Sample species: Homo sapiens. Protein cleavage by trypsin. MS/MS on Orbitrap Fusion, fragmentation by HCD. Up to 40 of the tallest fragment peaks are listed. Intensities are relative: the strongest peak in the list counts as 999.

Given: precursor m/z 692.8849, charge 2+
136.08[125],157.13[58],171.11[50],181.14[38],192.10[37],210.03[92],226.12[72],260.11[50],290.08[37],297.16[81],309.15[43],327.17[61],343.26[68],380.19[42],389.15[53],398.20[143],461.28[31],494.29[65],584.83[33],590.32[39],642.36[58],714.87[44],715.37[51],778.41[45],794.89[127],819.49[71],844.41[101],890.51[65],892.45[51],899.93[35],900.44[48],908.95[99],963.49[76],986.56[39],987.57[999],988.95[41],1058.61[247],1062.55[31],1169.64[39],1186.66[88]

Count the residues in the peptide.
Number of residues: 14.

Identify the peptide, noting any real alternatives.
TPQAPASANLVGPR[+6.0201]
Reliability: 99%

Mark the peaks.
a2 at 171.11 | y1 at 181.14 | internal PQ at 226.12 | internal PQA at 297.16 | b3-H2O at 309.15 | b3 at 327.17 | b4-H2O at 380.19 | b4 at 398.20 | y10++ at 494.29 | y12-H2O++ at 584.83 | y13++ at 642.36 | y8 at 819.49 | y9 at 890.51 | y10 at 987.57 | y11 at 1058.61 | y12-NH3 at 1169.64 | y12 at 1186.66